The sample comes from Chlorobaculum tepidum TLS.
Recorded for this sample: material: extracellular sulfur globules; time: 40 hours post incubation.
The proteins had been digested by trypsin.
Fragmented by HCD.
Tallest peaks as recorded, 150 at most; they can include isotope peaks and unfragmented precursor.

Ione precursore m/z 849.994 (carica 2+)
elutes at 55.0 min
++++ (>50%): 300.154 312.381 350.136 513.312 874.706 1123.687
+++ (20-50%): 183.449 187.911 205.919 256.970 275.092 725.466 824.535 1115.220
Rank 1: YADLIGELVIVPIAGR - fairly confident, 90%
Modified residues: none
Elemental formula: C79H131N19O22
Monoisotopic mass: 1697.9716 Da
Share of listed intensity explained: 54%
Backbone bonds with an ion: 5 of 15
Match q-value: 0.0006
Protein: Valine--tRNA ligase (valS, Q8KC74)
Organism: Chlorobaculum tepidum
Order not fixed by the main ion series: Y1-D3, G6-L8, I10-V11, P12-R16
Annotation: internal ADL = 300.154; b3 = 350.136; y5 = 513.312; y7 = 725.466; y8 = 824.535; y11 = 1123.687